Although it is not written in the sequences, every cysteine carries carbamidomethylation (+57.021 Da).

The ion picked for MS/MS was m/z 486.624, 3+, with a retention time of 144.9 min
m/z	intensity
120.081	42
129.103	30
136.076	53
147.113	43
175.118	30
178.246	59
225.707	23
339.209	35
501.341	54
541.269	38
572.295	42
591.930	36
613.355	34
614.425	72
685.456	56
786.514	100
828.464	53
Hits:
1. GASETILTAIQLIK (prob. 90%)
Chemical formula: C65H116N16O21
Cleavages seen: 5 of 13
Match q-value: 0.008
Source protein: RRM domain-containing protein (cfim-2, C1P629)
Residues whose order the peaks leave open: G1-L7, Q11-I13
Explained peaks:
120.081	42	unassigned
129.103	30	y1-H2O
136.076	53	unassigned
147.113	43	y1
175.118	30	unassigned
178.246	59	unassigned
225.707	23	unassigned
339.209	35	unassigned
501.341	54	y4
541.269	38	unassigned
572.295	42	unassigned
591.930	36	unassigned
613.355	34	unassigned
614.425	72	y5
685.456	56	y6
786.514	100	y7
828.464	53	unassigned

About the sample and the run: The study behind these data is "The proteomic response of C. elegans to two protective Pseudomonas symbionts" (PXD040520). In terms of species, the sample is from Caenorhabditis elegans. The study asks how two protective Pseudomonas isolates from the natural C. elegans microbiota change the host proteome. Wild-type worms were raised on peptone-free medium plates with lawns of P. lurida MYb11, P. fluorescens MYb115 or the control E. coli OP50, and were harvested as young adults, with four biological replicates per diet. The sample: material: whole body; genotype: wild type; treatment: Escherichia coli OP50 (control); time: 12 h post L4 (young adult); medium: peptone-free medium plates. enzyme=trypsin. Measured on Orbitrap Fusion Lumos (HCD).